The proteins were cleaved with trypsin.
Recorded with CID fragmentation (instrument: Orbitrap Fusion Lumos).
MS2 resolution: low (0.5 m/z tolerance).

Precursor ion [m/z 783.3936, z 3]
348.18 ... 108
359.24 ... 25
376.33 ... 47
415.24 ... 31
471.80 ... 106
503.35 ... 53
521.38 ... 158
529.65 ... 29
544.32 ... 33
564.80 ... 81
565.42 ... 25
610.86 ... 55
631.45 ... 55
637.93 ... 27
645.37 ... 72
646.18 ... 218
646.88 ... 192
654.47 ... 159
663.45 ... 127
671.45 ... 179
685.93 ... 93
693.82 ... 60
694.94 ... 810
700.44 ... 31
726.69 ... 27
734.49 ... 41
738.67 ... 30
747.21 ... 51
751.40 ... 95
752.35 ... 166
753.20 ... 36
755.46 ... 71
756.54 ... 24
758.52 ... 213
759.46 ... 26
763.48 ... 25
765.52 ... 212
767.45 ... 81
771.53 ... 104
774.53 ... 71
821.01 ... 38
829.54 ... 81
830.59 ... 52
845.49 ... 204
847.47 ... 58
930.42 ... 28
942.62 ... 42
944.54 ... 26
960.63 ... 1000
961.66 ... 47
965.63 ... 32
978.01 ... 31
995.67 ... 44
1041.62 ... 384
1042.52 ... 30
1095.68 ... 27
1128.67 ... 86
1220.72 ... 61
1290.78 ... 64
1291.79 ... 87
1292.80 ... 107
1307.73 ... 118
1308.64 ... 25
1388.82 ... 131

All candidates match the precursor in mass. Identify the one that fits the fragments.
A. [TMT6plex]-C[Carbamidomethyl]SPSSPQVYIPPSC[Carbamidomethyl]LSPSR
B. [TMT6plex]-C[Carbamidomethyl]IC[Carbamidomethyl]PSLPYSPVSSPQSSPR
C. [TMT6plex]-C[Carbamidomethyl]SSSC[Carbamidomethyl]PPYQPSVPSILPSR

B ([TMT6plex]-C[Carbamidomethyl]IC[Carbamidomethyl]PSLPYSPVSSPQSSPR).

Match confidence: 0.99
Fragment matches:
359.24 → y3
503.35 → b2
521.38 → y10²⁺
564.80 → y11²⁺
654.47 → b9²⁺ or y6-NH3
663.45 → b3
671.45 → y6
685.93 → y13-H2O²⁺
694.94 → y13²⁺
751.40 → y14²⁺
752.35 → b11²⁺
758.52 → y7
759.46 → y7 13C
829.54 → b5-H2O
845.49 → y8
847.47 → b5
942.62 → b6-H2O
944.54 → y9
960.63 → b6
961.66 → b6 13C
995.67 → b16²⁺
1041.62 → y10
1042.52 → y10 13C
1128.67 → y11
1220.72 → b8
1291.79 → y12
1307.73 → b9
1308.64 → b9 13C
1388.82 → y13